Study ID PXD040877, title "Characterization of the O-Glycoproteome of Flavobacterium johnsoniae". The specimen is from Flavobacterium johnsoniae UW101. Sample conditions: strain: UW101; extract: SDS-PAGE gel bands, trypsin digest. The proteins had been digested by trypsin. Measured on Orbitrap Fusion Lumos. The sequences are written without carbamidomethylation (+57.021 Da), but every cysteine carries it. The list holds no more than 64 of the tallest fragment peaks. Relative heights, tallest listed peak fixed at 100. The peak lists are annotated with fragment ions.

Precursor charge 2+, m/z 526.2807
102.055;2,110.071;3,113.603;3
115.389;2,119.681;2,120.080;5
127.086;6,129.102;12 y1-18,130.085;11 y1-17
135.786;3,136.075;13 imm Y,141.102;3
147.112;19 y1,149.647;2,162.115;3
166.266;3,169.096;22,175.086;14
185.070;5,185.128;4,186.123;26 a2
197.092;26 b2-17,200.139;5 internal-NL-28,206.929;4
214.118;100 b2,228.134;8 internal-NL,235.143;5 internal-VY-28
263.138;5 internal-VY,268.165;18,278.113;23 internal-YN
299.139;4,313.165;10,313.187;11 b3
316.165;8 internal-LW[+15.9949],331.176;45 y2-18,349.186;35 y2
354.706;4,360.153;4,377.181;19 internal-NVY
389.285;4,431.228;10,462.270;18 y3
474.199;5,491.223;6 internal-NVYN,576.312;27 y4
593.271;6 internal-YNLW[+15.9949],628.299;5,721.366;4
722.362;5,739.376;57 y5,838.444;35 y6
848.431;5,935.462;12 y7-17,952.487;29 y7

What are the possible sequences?
VNVYNLW[+15.9949]K
Estimated confidence: probable
Could also be: none in contention

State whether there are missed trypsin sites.
Zero missed sites.

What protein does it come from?
4-hydroxythreonine-4-phosphate dehydrogenase (Fjoh_0649, A5FM92), residues 76 to 83.

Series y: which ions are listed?
y1, y2, y3, y4, y5, y6 and y7.